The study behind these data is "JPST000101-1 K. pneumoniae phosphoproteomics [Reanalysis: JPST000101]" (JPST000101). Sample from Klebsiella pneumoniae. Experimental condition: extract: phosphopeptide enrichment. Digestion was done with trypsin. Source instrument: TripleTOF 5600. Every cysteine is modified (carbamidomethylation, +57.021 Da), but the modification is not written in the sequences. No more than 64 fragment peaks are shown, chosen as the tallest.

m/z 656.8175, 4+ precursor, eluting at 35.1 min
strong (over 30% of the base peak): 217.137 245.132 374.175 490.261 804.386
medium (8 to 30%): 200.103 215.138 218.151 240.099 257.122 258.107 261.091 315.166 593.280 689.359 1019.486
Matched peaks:
- 218.15: y2+
- 490.26: y5+
- 689.36: y7+
- 804.39: y8+
- 1019.49: y11+
- 245.13: b2+
- 374.18: b3+
- 315.17: y3-NH3+
- 217.14: a2+
- 200.10: internal AQ
- 257.12: internal QQ
- 258.11: internal ADA
- 261.09: internal ME
ID: LMEIAQQQHAQQQAGSADAQASNAK
Confidence in the match: 0.90
Other possibilities: -
Modifications: none | Calculated mass: 2623.2409 Da | Intensity explained: 87% | Bonds covered: 7 of 24 | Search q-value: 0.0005 | Neutral mass: 2623.241 Da